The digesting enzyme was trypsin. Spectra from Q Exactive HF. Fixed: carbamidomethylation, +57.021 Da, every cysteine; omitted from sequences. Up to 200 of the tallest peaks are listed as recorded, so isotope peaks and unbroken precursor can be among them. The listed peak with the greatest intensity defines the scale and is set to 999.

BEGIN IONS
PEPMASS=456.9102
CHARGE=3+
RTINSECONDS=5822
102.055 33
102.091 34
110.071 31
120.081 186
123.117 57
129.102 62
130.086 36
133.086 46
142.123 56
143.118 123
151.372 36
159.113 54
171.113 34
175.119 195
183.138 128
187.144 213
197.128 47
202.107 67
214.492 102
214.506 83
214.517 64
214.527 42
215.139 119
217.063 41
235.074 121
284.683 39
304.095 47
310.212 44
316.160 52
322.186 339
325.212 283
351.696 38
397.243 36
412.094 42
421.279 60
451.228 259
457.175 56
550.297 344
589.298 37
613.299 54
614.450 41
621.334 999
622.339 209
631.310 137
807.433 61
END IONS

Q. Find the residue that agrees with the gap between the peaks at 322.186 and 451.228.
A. Here the gap is 129.042, a match for glutamate (E) with its residue mass of 129.043.

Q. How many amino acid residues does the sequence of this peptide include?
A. It contains 12 residues.

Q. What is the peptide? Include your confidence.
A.
1. LTLSM[+15.9949]SVAVEFR (confident, 99%)

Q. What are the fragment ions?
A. imm E (102.055); imm F (120.081); VA-CO internal (143.118); VA internal (171.113); y1+ (175.119); a2+ (187.144); b2-H2O+ (197.128); b2+ (215.139); SM[+15.9949]-H2O internal (217.063); SM[+15.9949] internal (235.074); b3-H2O+ (310.212); y2+ (322.186); y6-H2O++ (351.696); b4-H2O+ (397.243); y3+ (451.228); y4+ (550.297); y5+ (621.334); y5+ M+1 (622.339); b6-H2O+ (631.310); y7+ (807.433)

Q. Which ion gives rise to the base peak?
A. You are looking at y5+ at m/z 621.334, which corresponds to the last 5 residues (AVEFR), charge 1+.

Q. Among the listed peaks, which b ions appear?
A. b2.

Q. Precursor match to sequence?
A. Calc. m/z 456.9112, error -2.3 ppm.

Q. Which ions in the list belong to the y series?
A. y1, y2, y3, y4, y5 and y7.